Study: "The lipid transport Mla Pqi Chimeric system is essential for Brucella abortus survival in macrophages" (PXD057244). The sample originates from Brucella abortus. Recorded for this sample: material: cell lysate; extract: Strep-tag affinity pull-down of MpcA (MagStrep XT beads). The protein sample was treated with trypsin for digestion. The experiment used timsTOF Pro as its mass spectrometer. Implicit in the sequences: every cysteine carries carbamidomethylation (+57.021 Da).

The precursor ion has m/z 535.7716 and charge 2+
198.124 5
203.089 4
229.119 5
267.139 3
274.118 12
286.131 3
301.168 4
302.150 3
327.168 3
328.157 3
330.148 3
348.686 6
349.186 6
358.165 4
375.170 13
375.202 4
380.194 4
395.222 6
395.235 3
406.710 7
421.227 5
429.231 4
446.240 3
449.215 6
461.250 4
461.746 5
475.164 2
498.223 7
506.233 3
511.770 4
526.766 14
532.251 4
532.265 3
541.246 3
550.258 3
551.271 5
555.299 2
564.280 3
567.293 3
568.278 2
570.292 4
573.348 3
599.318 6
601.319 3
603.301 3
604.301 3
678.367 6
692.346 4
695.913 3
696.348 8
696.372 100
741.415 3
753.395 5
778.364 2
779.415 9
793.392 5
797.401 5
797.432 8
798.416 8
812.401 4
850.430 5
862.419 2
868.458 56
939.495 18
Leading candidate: MAATPGFFTK
Reliability: confident
Modified residues: none
Intensity explained: 57%
Bond coverage: 6 of 9
Protein: Adenosylhomocysteinase (ahcY, Q57AG3)
Neutral mass: 1069.529 Da
Stretches of unproven order: G6-F7, F8-K10
Assigned peaks:
274.118,b3
302.150,int(PGF)
327.168,int(ATPG)
348.686,y6^2
375.170,b4
395.235,y3
449.215,int(PGFF)
461.250,y9-H2O^2
526.766,p-H2O^2
599.318,y5
678.367,y6-H2O
696.372,y6
779.415,y7-H2O
868.458,y8
939.495,y9